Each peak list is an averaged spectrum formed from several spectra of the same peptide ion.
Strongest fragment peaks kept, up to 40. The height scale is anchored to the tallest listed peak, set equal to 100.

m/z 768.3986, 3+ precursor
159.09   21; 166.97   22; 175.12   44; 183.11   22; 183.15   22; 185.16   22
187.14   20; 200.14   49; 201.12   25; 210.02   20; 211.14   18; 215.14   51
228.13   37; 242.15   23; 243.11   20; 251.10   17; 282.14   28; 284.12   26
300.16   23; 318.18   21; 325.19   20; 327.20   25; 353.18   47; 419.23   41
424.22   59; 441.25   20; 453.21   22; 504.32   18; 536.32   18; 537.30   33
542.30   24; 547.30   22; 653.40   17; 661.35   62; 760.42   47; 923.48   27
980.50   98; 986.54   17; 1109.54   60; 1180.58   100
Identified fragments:
1180.58 y11
980.50 y9
661.35 y6
1109.54 y10
424.22 b5-NH3
200.14 a2
760.42 y7
353.18 b4-NH3
175.12 y1
228.13 b2
537.30 b6-NH3
282.14 b3-NH3
923.48 y8
327.20 int(AAAL)
300.16 int(VAE)
242.15 int(VAA)
547.30 y5
441.25 b5
536.32 b6-H2O
653.40 b7
Top hit: QVAAALVQAGN[+0.9840]VAEGYVNGMLAR
ID confidence: 0.99
Molecular formula: C99H163N29O32S | Theoretical neutral mass: 2302.1740 Da | Intensity explained: 64% | Bonds covered: 11 of 22 | Protein match: Multiphosphoryl transfer protein (fruB, P69811) | Position in protein: 24-46 | Organism: Escherichia coli

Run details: Sample origin: Escherichia coli. The spectra were recorded with HCD fragmentation.